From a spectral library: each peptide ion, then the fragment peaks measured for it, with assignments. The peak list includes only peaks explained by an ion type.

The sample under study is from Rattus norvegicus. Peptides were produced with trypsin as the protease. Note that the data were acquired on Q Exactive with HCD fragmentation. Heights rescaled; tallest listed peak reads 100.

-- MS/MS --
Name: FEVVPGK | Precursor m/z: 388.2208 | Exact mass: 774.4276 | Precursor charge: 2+
MZ | Int. | Annotation
--- | --- | ---
301.186 | 100.00 | y3
249.123 | 31.86 | a2
277.118 | 20.43 | b2
147.113 | 16.41 | y1
204.134 | 14.20 | y2
186.124 | 8.30 | y2-18
400.257 | 8.24 | y4
201.123 | 6.04 | internal EV-28
499.325 | 5.80 | y5
376.186 | 4.47 | b3
628.366 | 4.16 | y6
187.108 | 3.03 | y2-17
155.081 | 2.85 | internal PG
283.176 | 2.79 | y3-18
229.118 | 2.65 | internal EV
Confidence: 99%

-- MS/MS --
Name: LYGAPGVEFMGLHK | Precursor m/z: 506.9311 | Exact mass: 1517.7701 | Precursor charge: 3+
MZ | Int. | Annotation
--- | --- | ---
557.788 | 100.00 | y10(2+)
249.159 | 73.44 | a2
1017.518 | 48.66 | y9
861.427 | 47.56 | y7
155.081 | 36.43 | internal PG
284.171 | 33.67 | y2
732.387 | 33.67 | y6
254.150 | 28.83 | internal PGV
454.278 | 24.95 | y4
221.092 | 24.90 | internal YG
266.161 | 23.32 | y2-18
585.313 | 22.84 | y5
383.192 | 21.46 | internal PGVE
334.176 | 20.68 | b3
1114.567 | 16.48 | y10
548.780 | 14.76 | y10-18(2+)
960.504 | 14.54 | y8
843.414 | 14.37 | y7-18
147.112 | 13.54 | y1
277.155 | 12.30 | b2
292.129 | 8.40 | internal YGA
283.140 | 7.79 | internal GAPG
439.212 | 7.12 | internal MGLH
308.170 | 6.97 | internal GLH
530.260 | 6.68 | internal PGVEF
999.506 | 6.65 | y9-18
Confidence: 99%

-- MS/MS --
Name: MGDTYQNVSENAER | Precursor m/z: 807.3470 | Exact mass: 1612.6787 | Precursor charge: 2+
MZ | Int. | Annotation
--- | --- | ---
705.314 | 100.00 | y6
918.423 | 71.53 | y8
1046.484 | 67.33 | y9
804.384 | 34.77 | y7
1209.546 | 33.30 | y10
1029.458 | 22.50 | y9-17
304.095 | 17.14 | b3
175.119 | 15.26 | y1
489.239 | 14.99 | y4
405.141 | 13.07 | b4
618.283 | 12.45 | y5
387.132 | 10.32 | b4-18
901.399 | 9.50 | y8-17
274.103 | 8.69 | internal GDT
237.122 | 7.13 | internal TY-28
1028.477 | 6.37 | y9-18
265.117 | 4.49 | internal TY
292.128 | 4.33 | internal YQ
1310.588 | 4.05 | y11
304.161 | 4.01 | y2
568.207 | 3.96 | b5
540.211 | 3.75 | a5
217.081 | 3.46 | internal DT
550.192 | 3.29 | b5-18
256.092 | 3.24 | internal GDT-18
688.286 | 3.12 | y6-17
189.069 | 3.09 | b2
696.267 | 2.96 | b6
1482.652 | 2.92 | y13
472.217 | 2.84 | y4-17
375.200 | 2.49 | y3
687.307 | 2.18 | y6-18
Confidence: 99%

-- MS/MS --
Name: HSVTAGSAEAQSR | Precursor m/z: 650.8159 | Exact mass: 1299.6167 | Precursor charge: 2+
MZ | Int. | Annotation
--- | --- | ---
1163.549 | 100.00 | y12
225.097 | 93.41 | b2
977.460 | 78.52 | y10
1076.530 | 65.43 | y11
641.808 | 64.65 | precursor-18(2+)
805.378 | 56.40 | y8
876.419 | 47.66 | y9
175.120 | 8.97 | y1
Confidence: 99%

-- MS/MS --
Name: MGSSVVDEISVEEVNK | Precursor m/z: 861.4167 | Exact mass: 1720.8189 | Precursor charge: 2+
MZ | Int. | Annotation
--- | --- | ---
1161.563 | 100.00 | y10
1260.630 | 93.68 | y11
804.410 | 80.75 | y7
444.192 | 43.81 | b5-18
261.155 | 39.26 | y2
618.310 | 37.57 | y5
917.493 | 35.51 | y8
1046.544 | 30.79 | y9
489.268 | 18.59 | y4
189.069 | 17.93 | b2
147.113 | 16.68 | y1
358.160 | 14.27 | internal DEI
345.121 | 13.04 | b4-18
Confidence: 99%